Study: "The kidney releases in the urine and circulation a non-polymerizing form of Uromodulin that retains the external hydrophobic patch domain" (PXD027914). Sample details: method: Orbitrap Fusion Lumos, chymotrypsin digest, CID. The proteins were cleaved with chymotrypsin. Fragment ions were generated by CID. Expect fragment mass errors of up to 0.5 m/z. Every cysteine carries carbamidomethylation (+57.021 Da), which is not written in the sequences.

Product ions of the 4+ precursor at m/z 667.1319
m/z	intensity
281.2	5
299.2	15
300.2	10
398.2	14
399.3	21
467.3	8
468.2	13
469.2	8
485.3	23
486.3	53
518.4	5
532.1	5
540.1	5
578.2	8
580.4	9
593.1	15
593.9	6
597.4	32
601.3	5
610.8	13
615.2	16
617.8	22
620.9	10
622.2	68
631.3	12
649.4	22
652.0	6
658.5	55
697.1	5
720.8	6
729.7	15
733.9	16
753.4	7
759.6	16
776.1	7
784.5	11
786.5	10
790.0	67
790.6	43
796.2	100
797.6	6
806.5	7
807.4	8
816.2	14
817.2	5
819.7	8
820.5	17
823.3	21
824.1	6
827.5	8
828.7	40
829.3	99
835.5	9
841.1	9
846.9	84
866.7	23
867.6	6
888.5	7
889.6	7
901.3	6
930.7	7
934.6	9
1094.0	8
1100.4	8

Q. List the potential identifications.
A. KGLPAPIEKTISKTKGQPREPQVY
ID confidence: 99%

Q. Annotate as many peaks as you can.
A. 888.5 is y7, 601.3 is y10(2+), 652.0 is y11(2+), 759.6 is y13(2+), 816.2 is y14(2+), 866.7 is y15(2+), 930.7 is y16(2+), 620.9 is y16(3+), 1100.4 is y19(2+), 733.9 is y19(3+), 790.0 is y21(3+), 846.9 is y23(3+), 299.2 is b3, 467.3 is b5, 806.5 is b8, 934.6 is b9, 518.4 is b10(2+), 889.6 is b17(2+), 649.4 is a7

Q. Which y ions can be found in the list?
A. y7, y10, y11, y13, y14, y15, y16, y19, y21 and y23.

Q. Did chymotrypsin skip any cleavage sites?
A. Zero missed sites.

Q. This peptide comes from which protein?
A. Immunoglobulin heavy constant gamma 2 (IGHG2, P01859), residues 205 to 228.